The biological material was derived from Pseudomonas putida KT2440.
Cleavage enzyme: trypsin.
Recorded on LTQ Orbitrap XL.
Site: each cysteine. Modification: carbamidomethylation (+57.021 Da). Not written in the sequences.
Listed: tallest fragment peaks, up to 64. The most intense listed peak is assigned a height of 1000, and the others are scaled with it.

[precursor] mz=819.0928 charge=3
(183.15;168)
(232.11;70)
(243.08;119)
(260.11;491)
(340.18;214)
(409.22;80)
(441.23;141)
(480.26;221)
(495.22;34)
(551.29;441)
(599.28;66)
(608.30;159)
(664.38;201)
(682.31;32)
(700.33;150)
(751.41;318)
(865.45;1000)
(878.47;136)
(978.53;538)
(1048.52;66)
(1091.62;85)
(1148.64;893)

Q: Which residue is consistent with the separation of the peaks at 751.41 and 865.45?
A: The interval measures 114.04 and matches asparagine (N), residue mass 114.04.

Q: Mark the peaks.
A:
409.22 y3
480.26 y4
551.29 y5
664.38 y6
751.41 y7
865.45 y8
978.53 y9
1091.62 y10
1148.64 y11
878.47 y17++
260.11 b2
599.28 b5
700.33 b6
682.31 b6-H2O
232.11 a2
340.18 internal PIE
441.23 internal PIET
495.22 internal PEGPN
608.30 internal PEGPNI

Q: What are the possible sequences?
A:
  VCPIETPEGPNIGLINSLAAYAR | 99%

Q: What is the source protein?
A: DNA-directed RNA polymerase subunit beta (rpoB, Q88QP2), residues 563 to 585.

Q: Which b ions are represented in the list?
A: b2, b5 and b6.

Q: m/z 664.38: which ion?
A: The ion at m/z 664.38 is y6, corresponding to the last 6 residues (LAAYAR), charge 1+.

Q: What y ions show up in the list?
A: y3, y4, y5, y6, y7, y8, y9, y10, y11 and y17.